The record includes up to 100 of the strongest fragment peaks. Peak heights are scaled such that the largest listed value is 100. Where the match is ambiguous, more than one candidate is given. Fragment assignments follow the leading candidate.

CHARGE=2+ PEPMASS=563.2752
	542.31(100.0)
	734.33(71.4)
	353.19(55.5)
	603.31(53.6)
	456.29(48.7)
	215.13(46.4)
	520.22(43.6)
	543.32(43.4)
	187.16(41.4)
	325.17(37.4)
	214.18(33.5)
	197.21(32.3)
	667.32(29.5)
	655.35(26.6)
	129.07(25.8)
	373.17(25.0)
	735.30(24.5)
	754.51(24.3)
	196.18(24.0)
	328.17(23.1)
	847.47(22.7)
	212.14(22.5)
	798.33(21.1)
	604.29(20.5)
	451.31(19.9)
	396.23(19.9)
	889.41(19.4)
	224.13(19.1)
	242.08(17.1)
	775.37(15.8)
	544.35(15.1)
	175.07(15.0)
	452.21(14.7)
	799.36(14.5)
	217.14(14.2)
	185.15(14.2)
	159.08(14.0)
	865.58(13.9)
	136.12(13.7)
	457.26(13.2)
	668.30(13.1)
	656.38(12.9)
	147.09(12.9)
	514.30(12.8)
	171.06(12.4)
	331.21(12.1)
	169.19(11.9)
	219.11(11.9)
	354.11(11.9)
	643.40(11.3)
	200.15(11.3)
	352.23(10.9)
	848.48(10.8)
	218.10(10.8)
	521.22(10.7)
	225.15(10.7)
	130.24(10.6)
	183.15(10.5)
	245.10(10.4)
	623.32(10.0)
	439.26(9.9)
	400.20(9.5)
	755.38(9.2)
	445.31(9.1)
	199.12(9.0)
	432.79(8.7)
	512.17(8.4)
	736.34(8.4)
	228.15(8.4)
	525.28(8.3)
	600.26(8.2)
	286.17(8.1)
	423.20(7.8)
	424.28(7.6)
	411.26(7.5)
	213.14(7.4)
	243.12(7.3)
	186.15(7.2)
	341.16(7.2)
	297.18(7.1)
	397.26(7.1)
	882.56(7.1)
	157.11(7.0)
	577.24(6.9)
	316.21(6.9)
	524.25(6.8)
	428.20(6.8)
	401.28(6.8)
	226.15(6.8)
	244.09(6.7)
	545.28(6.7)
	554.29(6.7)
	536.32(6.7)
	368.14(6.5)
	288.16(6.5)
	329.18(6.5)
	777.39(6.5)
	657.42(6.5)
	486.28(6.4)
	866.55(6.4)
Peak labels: y1-18 (157.11); y1 (175.07); a2 (187.16); b2 (215.13); b3 (328.17); y3 (423.20); y7^2+ (456.29); y4 (520.22); y4 isotope (521.22); precursor-18^2+ (554.29); y5 (667.32); y5 isotope (668.30); y6 (798.33)
Putative IDs:
  DVIMFPTM(+15.99)R (confidence 98%)
Mods: oxidation on M8
Theoretical neutral mass: 1124.5358 Da
Error: +0.0 ppm
Bonds covered: 6 of 8
Protein: Lysine--tRNA ligase (lysS, Q112I8)
Order taken from the database: D1-V2, T7-M8

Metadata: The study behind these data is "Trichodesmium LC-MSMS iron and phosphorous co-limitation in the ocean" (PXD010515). Sample from Trichodesmium erythraeum IMS101. Sample conditions: strain: IMS101. Digest: trypsin. Spectra were acquired on Orbitrap Fusion. MS2 resolution: low (0.5 m/z tolerance).